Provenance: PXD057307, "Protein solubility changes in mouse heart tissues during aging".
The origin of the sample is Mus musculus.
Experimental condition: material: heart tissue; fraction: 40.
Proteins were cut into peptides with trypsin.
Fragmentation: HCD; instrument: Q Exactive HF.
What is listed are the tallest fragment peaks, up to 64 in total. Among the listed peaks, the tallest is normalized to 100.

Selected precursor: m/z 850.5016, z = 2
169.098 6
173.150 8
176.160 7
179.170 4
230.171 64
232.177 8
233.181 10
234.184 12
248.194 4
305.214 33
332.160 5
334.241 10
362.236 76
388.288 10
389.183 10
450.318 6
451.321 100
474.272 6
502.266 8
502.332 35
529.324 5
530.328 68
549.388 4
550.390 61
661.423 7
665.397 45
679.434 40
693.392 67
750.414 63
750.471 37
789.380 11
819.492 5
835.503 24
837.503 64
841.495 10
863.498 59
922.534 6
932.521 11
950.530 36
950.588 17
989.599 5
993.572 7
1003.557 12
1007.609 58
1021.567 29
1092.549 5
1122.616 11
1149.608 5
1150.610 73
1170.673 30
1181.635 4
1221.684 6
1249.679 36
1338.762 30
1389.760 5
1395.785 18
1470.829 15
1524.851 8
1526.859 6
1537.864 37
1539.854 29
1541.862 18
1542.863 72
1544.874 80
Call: (tmtpro)-GPAYGLSAEVK(tmtpro), very strong, 99%
Formula: C65[13C]14H128N14[15N]4O22; Error: +5.0 ppm; Share of listed intensity explained: 72%; Bond coverage: 9 of 10; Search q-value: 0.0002; Source protein: Calponin-1 (Cnn1, Q08091); Residues: 9-19; Organism: Mus musculus; Observed mass: 1698.989 Da; Stretches of unproven order: P2-A3
Annotation: 169.10: int. PA; 305.21: intact tag; 332.16: int. PAY; 334.24: a1; 362.24: b1; 389.18: int. PAYG; 451.32: y1; 502.27: int. PAYGL; 502.33: a3; 530.33: b3; 550.39: y2; 661.42: y3-18; 665.40: a4; 679.43: y3; 693.39: b4; 750.41: b5; 750.47: y4; 819.49: y5-18; 835.50: a6; 837.50: y5; 841.50: parent-18^2; 863.50: b6; 922.53: a7; 932.52: b7-18; 950.53: b7; 950.59: y6; 989.60: y7-18; 993.57: a8; 1003.56: b8-18; 1007.61: y7; 1021.57: b8; 1122.62: a9; 1150.61: b9; 1170.67: y8; 1221.68: a10; 1249.68: b10; 1338.76: y10